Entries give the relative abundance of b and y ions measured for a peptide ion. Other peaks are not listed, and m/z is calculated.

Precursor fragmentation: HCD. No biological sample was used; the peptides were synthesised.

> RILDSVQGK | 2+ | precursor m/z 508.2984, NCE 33
147.11[0.32] y1
204.13[1.00] y2
270.19[0.03] b2
293.17[0.02] b5 2+
332.19[0.25] y3
342.71[0.02] b6 2+
383.28[0.08] b3
406.73[0.01] b7 2+
431.26[0.03] y4
435.25[0.03] b8 2+
498.30[0.73] b4
518.29[0.22] y5
585.34[0.75] b5
633.32[0.04] y6
684.40[0.84] b6
746.40[0.04] y7
812.46[0.57] b7
859.49[0.03] y8
869.48[0.20] b8

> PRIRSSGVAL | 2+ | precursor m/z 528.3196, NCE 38
132.10[1.00] y1
203.14[0.85] y2
254.16[0.27] b2
305.69[0.10] b5 2+
349.21[0.12] b6 2+
377.72[0.35] b7 2+
427.25[0.29] b8 2+
462.77[0.46] b9 2+
479.79[0.15] y9 2+
523.35[0.06] b4
689.39[0.17] y7
754.43[0.06] b7
802.48[0.50] y8
853.50[0.08] b8

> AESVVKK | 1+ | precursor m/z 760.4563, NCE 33
147.11[0.21] y1
201.09[0.41] b2
275.21[1.00] y2
288.12[0.81] b3
374.28[0.59] y3
387.19[0.92] b4
473.34[0.10] y4
486.26[0.25] b5
560.38[0.36] y5
614.35[0.05] b6
689.42[0.05] y6

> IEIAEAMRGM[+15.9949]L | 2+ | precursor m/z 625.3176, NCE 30
132.10[0.06] y1
243.13[1.00] b2
356.22[0.17] b3
427.26[0.05] b4
492.26[0.06] y4
504.25[0.05] y9 2+
623.30[0.09] y5
694.34[0.26] y6
823.38[0.33] y7
894.42[0.68] y8
1007.50[0.44] y9
1118.53[0.05] b10
1136.54[0.11] y10

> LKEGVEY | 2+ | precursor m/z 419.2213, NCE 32
182.08[1.00] y1
242.19[0.11] b2
311.12[0.05] y2
328.68[0.01] b6 2+
371.23[0.10] b3
428.25[0.05] b4
527.32[0.13] b5
656.36[0.16] b6
724.35[0.34] y6

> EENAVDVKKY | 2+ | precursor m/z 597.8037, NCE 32
182.08[0.28] y1
259.09[0.55] b2
310.18[1.00] y2
373.14[0.38] b3
376.22[0.06] y6 2+
411.74[0.11] y7 2+
438.27[0.66] y3
444.17[0.32] b4
468.76[0.30] y8 2+
507.27[0.13] b9 2+
533.28[0.11] y9 2+
537.34[0.42] y4
543.24[0.06] b5
652.37[0.79] y5
658.27[0.08] b6
751.43[0.53] y6
822.47[0.26] y7
936.51[0.38] y8
1013.53[0.04] b9
1065.56[0.02] y9

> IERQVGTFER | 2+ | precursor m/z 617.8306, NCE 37
175.12[1.00] y1
243.13[0.16] b2
399.24[0.21] b3
451.23[0.07] y3
496.77[0.43] y8 2+
527.29[0.08] b4
552.28[0.06] y4
561.29[0.07] y9 2+
609.30[0.64] y5
626.36[0.08] b5
683.38[0.08] b6
708.37[0.25] y6
784.43[0.21] b7
836.43[0.40] y7
931.50[0.14] b8
1060.54[0.31] b9

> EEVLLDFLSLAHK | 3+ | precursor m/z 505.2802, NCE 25
147.11[0.03] y1
259.09[0.08] b2
278.17[0.02] y5 2+
284.17[0.04] y2
334.71[0.02] y6 2+
355.21[0.05] y3
358.16[0.02] b3
408.24[0.10] y7 2+
465.76[0.32] y8 2+
468.29[0.04] y4
522.30[0.98] y9 2+
555.32[0.27] y5
578.84[1.00] y10 2+
628.37[0.43] y11 2+
668.41[0.12] y6
692.90[0.02] y12 2+
699.36[0.03] b6
815.48[0.08] y7
846.42[0.02] b7
930.50[0.16] y8
1043.59[0.06] y9

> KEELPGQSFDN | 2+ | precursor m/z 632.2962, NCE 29
133.06[0.27] y1
248.09[0.20] y2
258.14[0.20] b2
299.17[0.02] b5 2+
387.19[0.10] b3
391.71[0.03] b7 2+
395.16[0.09] y3
435.22[0.09] b8 2+
482.19[0.06] y4
500.27[1.00] b4
597.32[0.06] b5
654.35[0.10] b6
667.27[0.03] y6
764.32[0.88] y7
782.40[0.36] b7
869.44[0.26] b8
877.41[0.06] y8
1016.50[0.19] b9
1131.53[0.13] b10

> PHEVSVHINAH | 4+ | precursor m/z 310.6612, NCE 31
156.08[0.56] y1
182.58[0.01] b3 2+
227.11[0.12] y2
235.12[1.00] b2
296.15[0.45] y5 2+
325.17[0.02] b6 2+
341.16[0.18] y3
345.69[0.05] y6 2+
364.16[0.19] b3
389.20[0.07] y7 2+
454.24[0.22] y4
463.23[0.02] b4
550.26[0.02] b5
591.30[0.09] y5

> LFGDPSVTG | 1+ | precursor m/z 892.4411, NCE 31
177.09[0.06] y2
261.16[0.22] b2
276.16[0.10] y3
318.18[0.07] b3
433.21[0.34] b4
460.24[1.00] y5
530.26[0.09] b5
617.29[0.15] b6
716.36[0.35] b7
817.41[0.08] b8

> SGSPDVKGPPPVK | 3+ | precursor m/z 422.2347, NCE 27
145.06[0.35] b2
147.11[0.17] y1
232.09[0.16] b3
246.18[0.02] y2
269.17[0.04] y5 2+
297.68[0.02] y6 2+
343.23[0.09] y3
361.73[0.12] y7 2+
411.27[0.32] y8 2+
413.21[0.02] b9 2+
440.29[0.17] y4
444.17[0.03] b5
461.74[0.02] b10 2+
468.78[0.12] y9 2+
510.26[0.01] b11 2+
517.31[1.00] y10 2+
537.34[0.13] y5
560.82[0.47] y11 2+
589.33[0.43] y12 2+
594.36[0.58] y6
722.46[0.15] y7
821.52[0.07] y8
936.55[0.05] y9
1033.60[0.02] y10